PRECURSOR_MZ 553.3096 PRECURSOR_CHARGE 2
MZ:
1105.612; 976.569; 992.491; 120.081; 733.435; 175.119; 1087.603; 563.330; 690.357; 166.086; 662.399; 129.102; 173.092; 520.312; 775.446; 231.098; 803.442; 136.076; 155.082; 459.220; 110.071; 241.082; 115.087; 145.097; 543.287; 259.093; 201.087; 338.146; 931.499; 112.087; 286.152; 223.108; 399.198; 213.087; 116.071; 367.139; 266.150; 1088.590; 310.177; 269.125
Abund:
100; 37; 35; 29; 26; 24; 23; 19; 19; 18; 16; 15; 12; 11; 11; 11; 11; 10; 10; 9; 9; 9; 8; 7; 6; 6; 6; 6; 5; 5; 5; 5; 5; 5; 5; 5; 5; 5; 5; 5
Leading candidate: ESRAVFLQR (confident, 99%)
Modified residues: none
Chemical formula: C48H80N16O14
Calculated mass: 1104.6040 Da
Precursor error: +0.6 ppm
Bond coverage: 7 of 8
Taxon: Homo sapiens
Precursor neutral mass: 1104.605 Da
Peak annotations: 175.12 [y1 +R] | 563.33 [y4 +FLQ] | 662.40 [y5 +V] | 733.44 [y6 +A] | 976.57 [y8 +SR] | 543.29 [b5] | 690.36 [b6 +F] | 803.44 [b7 +L] | 931.50 [b8 +Q] | 286.15 [y2-17] | 775.45 [a7] | 1105.61 [precursor] | 112.09 [R-17 immonium] | 120.08 [F immonium]

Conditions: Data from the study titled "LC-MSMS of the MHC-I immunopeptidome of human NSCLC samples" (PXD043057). The origin of the sample is Homo sapiens. The sample: material: lung tumor tissue; clinical group: non-small cell lung carcinoma; extract: MHC class I immunoprecipitation (W6/32), eluted peptides. The workflow contained no protease digestion step. Analysis was carried out on orbitrap.